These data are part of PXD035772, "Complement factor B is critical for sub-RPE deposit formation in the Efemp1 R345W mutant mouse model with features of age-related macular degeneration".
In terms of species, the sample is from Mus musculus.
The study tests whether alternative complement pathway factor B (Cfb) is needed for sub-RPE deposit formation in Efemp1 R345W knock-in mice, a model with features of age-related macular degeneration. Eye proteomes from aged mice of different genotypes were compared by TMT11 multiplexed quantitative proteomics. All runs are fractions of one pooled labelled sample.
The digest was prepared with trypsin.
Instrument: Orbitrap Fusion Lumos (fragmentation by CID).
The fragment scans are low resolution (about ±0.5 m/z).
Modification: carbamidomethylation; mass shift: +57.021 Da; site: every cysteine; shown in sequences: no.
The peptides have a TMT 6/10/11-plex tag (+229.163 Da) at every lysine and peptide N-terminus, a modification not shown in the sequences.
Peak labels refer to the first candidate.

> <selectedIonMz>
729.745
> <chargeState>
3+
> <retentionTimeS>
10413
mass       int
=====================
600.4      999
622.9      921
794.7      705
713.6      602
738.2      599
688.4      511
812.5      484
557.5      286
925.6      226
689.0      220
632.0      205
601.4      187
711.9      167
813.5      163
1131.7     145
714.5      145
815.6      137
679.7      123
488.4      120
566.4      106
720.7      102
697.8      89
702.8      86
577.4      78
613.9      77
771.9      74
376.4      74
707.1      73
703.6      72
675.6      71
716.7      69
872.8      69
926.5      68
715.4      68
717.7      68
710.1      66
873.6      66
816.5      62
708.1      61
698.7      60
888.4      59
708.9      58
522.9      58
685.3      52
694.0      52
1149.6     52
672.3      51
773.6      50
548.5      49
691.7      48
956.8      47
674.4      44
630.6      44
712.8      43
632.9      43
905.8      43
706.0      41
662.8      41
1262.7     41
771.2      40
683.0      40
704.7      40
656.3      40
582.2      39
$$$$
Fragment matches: 600.4: y_5; 713.6: y_6; 812.5: y_7; 925.6: y_8; 815.6: y_15++; 672.3: b_4; 773.6: b_5; 888.4: b_6; 488.4: b_7++; 1149.6: b_9; 1262.7: b_10; 632.0: b_10++; 688.4: b_11++; 738.2: b_12++; 794.7: b_13++; 956.8: b_16++; 1131.7: b_9-H2O; 566.4: b_9-H2O++; 622.9: b_10-H2O++; 679.7: b_11-H2O++; 601.4: y_5 isotope; 714.5: y_6 isotope; 813.5: y_7 isotope; 926.5: y_8 isotope
Top hit: SIQNTDSSSLLVIPQVTR
Probability correct: 0.99
PTMs: only the fixed ones; Calculated monoisotopic mass: 2186.2110 Da; From protein: Titin (Ttn, A2ASS6); Position in protein: 29108-29125; Measured neutral mass: 2186.213 Da; Order not fixed by the main ion series: S1-Q3, P14-V16, T17-R18